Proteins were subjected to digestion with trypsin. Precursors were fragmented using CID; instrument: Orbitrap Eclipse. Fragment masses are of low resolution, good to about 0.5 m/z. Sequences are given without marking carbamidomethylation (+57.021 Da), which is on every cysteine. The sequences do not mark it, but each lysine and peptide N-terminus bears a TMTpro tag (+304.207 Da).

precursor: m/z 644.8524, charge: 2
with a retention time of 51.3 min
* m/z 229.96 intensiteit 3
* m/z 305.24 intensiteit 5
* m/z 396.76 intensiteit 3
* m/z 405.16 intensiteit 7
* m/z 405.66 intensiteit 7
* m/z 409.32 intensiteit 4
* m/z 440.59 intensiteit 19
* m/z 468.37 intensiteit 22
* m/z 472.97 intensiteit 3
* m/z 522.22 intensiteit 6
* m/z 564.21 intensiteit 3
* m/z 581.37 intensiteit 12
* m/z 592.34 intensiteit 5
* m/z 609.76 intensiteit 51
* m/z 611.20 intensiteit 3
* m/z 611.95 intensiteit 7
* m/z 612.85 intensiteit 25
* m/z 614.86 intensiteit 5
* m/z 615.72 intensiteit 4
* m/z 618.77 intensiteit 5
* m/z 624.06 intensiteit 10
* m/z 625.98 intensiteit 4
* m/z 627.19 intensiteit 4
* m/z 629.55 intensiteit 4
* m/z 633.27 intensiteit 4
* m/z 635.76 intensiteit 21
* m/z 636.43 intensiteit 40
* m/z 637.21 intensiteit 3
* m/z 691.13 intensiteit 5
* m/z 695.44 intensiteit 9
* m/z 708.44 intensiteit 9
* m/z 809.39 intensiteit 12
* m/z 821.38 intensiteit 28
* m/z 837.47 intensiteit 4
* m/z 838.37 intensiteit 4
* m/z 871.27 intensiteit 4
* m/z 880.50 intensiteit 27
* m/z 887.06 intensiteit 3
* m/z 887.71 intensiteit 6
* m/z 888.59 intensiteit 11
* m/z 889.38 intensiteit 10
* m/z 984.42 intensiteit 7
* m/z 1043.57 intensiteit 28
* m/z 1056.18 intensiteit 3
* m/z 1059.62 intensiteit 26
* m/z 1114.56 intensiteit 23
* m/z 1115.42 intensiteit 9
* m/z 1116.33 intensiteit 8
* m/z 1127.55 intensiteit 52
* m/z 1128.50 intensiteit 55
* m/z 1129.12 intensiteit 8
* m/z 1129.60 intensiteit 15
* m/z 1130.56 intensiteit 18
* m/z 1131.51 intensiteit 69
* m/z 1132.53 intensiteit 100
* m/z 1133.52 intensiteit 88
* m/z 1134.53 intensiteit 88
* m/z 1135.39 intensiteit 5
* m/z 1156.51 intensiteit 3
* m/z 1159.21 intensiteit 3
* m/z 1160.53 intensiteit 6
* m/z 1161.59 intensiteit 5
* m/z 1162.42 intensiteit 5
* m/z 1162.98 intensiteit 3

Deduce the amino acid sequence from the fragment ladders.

Charge 2+ and m/z 644.8524 put the neutral mass of the precursor at 1287.690 Da.

y-ion ladder, read starting at the C-terminus, from H2O plus a proton (19.018):
y? 409.32: +390.30 = a stretch of undetermined residues
y? 708.44: +299.12 = possibly L/I + W
y? 821.38: +112.94 = L/I
From the last y ion to the intact peptide (MH+): 467.32 = Y with the terminal +304.21

Starting from a proton (1.007), the b series reads from the N-terminus:
b1 468.37: +467.36 = Y with the terminal +304.21
b2 581.37: +113.00 = L/I
b3 695.44: +114.07 = N
b4 809.39: +113.95 = N
b5 880.50: +71.11 = A
b6 1043.57: +163.07 = Y
b7 1114.56: +70.99 = A
Interval from the last b ion to the full peptide (MH+ less H2O): 156.13 = R

We match the spectrum to YLNNAYAR, calculated mass 1287.690 Da. These steps cannot tell L from I.

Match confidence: confident, 99%
Peak labels:
821.38 y7
1043.57 b6
880.50 b5
1114.56 b7
468.37 b1
635.76 precursor-H2O++
809.39 b4
581.37 b2
708.44 y6
1115.42 b7 13C
695.44 b3
409.32 y3